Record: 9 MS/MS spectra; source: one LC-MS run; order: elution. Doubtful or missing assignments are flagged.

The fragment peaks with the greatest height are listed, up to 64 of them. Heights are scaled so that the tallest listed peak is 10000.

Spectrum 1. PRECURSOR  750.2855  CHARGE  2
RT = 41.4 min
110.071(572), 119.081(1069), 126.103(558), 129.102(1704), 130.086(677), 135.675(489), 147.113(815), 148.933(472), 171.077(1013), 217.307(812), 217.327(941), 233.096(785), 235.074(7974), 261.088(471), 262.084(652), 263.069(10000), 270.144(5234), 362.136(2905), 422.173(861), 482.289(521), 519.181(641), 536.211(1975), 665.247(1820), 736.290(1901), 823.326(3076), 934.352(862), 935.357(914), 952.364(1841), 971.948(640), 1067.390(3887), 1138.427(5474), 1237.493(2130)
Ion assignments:
ion	m/z
y1-H2O	129.102
y1-NH3	130.086
y1	147.113
a2	235.074
b2	263.069
y11	1237.493
Peptide: DM[Oxidation]ASC[Carbamidomethyl]DINGEDEK
Match confidence: uncertain, 60%
Precursor neutral mass: 1498.556 Da

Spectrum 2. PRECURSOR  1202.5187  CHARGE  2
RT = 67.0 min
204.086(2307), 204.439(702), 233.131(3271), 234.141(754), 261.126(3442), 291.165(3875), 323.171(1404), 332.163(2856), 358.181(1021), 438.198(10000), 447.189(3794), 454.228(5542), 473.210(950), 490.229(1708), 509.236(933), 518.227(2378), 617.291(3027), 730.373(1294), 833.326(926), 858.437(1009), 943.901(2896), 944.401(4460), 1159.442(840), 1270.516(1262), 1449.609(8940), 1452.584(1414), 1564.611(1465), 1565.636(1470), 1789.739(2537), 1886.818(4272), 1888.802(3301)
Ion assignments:
ion	m/z
a2	233.131
y2	234.141
b2	261.126
y3	291.165
internal PPQ	323.171
b3	332.163
internal PPQD	438.198
b4	447.189
y4	454.228
a5	490.229
b5	518.227
y5	617.291
y6	730.373
y8	858.437
y17²⁺	943.901
y17²⁺+i	944.401
y13	1449.609
y16	1789.739
Peptide: M[Oxidation]LADAPPQDPSC[Carbamidomethyl]C[Carbamidomethyl]SGALYYGSK
Match confidence: secure, 99%
Taxon: Homo sapiens
Precursor neutral mass: 2403.023 Da

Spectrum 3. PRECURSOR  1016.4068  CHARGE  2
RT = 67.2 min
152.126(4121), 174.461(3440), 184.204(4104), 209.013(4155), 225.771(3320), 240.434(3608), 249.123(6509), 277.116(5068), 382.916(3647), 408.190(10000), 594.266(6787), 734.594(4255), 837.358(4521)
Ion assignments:
ion	m/z
a2	249.123
b2	277.116
y3	408.190
y4	594.266
y6	837.358
Peptide: FEGNC[Carbamidomethyl]AEQDGSGWWM[Oxidation]NK
Match confidence: probable, 90%
Taxon: Homo sapiens
Precursor neutral mass: 2030.799 Da

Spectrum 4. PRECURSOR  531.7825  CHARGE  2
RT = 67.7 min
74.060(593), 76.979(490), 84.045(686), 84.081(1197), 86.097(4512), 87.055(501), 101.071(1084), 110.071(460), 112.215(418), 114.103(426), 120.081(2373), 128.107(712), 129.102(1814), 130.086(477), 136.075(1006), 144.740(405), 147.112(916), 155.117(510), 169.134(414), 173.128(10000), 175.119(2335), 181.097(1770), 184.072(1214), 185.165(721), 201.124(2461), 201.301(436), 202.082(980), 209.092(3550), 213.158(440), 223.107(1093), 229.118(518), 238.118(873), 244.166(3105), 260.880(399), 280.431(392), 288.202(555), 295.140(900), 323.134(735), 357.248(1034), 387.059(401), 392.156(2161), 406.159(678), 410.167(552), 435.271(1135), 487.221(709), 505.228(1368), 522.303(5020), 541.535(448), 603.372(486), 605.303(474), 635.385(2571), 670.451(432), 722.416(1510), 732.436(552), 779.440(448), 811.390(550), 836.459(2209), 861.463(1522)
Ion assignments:
ion	m/z
immonium E-H2O	84.045
immonium L/I	86.097
immonium F	120.081
y1	175.119
internal GGS-H2O	184.072
internal GGS	202.082
b2-H2O	209.092
y2	288.202
b4-H2O	323.134
b5-H2O	410.167
y3	435.271
y4	522.303
y5	635.385
y6	722.416
y7	779.440
y8	836.459
Peptide: EPGGSLSFLR
Match confidence: secure, 99%
Taxon: Homo sapiens
Precursor neutral mass: 1061.550 Da

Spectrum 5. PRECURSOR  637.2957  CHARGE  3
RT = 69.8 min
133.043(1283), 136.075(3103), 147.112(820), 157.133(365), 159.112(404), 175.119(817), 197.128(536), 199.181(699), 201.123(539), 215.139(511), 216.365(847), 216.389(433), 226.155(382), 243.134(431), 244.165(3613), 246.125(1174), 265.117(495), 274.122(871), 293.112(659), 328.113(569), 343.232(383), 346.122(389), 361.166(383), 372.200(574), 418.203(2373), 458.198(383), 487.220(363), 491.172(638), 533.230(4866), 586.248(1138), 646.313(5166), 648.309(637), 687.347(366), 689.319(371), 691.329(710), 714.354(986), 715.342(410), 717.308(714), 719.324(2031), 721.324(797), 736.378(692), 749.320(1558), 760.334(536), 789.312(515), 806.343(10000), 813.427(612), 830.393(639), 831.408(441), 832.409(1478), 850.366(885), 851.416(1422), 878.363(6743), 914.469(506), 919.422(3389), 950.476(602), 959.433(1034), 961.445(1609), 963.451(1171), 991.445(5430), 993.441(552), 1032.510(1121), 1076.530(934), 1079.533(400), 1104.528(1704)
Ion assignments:
ion	m/z
immonium C(cam)	133.043
immonium Y	136.075
y1	147.112
b7-NH3	789.312
b7	806.343
y6	878.363
b8	919.422
y7	991.445
b9	1032.510
y8	1104.528
Peptide: SAC[Carbamidomethyl]IYNPIIYC[Carbamidomethyl]FM[Oxidation]NK
Match confidence: outside chance, 35%
Precursor neutral mass: 1908.865 Da

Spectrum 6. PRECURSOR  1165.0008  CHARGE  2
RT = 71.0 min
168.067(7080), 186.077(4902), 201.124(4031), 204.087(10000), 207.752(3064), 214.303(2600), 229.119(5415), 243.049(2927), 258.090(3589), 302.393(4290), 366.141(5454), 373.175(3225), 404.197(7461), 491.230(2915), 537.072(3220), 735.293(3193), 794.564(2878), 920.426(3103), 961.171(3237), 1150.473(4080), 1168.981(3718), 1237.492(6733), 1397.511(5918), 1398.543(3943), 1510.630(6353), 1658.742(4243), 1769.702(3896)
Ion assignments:
ion	m/z
a2	201.124
b2	229.119
y3	404.197
y4	491.230
y6	735.293
y10	1150.473
y11	1237.492
y12	1397.511
y13	1510.630
Peptide: EVVTDQFLC[Carbamidomethyl]SGTQEDESPC[Carbamidomethyl]K
Match confidence: probable, 90%
Taxon: Homo sapiens
Precursor neutral mass: 2327.987 Da

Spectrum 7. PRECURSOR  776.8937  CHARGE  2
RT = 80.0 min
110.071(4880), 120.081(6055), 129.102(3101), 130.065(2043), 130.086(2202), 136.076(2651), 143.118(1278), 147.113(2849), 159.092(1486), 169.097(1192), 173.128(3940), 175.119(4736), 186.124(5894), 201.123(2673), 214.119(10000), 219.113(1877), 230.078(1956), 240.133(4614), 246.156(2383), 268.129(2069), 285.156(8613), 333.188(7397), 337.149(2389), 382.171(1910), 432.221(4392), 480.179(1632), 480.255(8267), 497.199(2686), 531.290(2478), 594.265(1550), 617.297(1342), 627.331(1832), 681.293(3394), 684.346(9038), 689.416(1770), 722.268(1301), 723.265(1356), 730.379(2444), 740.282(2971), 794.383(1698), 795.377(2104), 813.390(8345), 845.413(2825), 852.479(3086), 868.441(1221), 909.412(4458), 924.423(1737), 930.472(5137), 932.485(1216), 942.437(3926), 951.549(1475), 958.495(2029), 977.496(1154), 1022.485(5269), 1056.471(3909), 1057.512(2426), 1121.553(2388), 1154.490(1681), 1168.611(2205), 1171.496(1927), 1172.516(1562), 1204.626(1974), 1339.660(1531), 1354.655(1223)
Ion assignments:
ion	m/z
immonium F	120.081
y1	175.119
a2	186.124
b2	214.119
b3-NH3	268.129
b3	285.156
b4	432.221
b5	531.290
y6	594.265
y7-CH4SO	617.297
y7	681.293
y8-CH4SO	730.379
y8	794.383
y9-CH4SO	845.413
y9	909.412
y10-CH4SO	958.495
y10	1022.485
y11	1121.553
y12-CH4SO	1204.626
y13	1339.660
Peptide: NVAFVIDISGSM[Oxidation]AGR
Match confidence: secure, 99%
Taxon: Homo sapiens
Precursor neutral mass: 1551.773 Da

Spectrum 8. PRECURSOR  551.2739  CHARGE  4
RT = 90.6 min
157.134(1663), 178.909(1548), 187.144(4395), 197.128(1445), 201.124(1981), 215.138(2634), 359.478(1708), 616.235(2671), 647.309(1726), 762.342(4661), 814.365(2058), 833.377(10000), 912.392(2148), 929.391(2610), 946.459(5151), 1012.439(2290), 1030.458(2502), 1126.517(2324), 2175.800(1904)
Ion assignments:
ion	m/z
a2	187.144
b2-H2O	197.128
y2-NH3	201.124
b2	215.138
y5	647.309
y6	762.342
y7	833.377
y8	946.459
Peptide: ITDLEHFAESLIADEHYAK
Match confidence: probable, 90%
Taxon: Homo sapiens
Precursor neutral mass: 2201.066 Da

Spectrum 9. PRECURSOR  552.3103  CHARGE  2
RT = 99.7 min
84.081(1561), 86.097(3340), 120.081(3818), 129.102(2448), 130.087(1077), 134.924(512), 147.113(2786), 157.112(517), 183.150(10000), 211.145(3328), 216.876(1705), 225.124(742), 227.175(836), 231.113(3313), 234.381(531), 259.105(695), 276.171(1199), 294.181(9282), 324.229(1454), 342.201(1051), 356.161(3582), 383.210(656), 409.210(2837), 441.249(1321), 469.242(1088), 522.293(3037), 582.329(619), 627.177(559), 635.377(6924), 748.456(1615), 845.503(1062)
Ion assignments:
ion	m/z
immonium K-NH3	84.081
immonium L/I	86.097
immonium F	120.081
y1-H2O	129.102
y1-NH3	130.087
y1	147.113
internal PI-CO	183.150
internal PI	211.145
internal IL	227.175
a2	231.113
b2	259.105
y2-H2O	276.171
y2	294.181
internal PIL	324.229
internal LLD	342.201
b3	356.161
y3	409.210
a4	441.249
b4	469.242
y4	522.293
b5	582.329
y5	635.377
y6	748.456
y7	845.503
Peptide: [Gln->pyro-Glu]-QFPILLDFK
Match confidence: secure, 99%
Taxon: Homo sapiens
Precursor neutral mass: 1102.606 Da

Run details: The sample originates from Homo sapiens. Conditions of this sample: material: wound fluid; clinical group: fingertip amputation wound; treatment: silicone finger cap. Cleaved with trypsin. Source instrument: Q Exactive HF.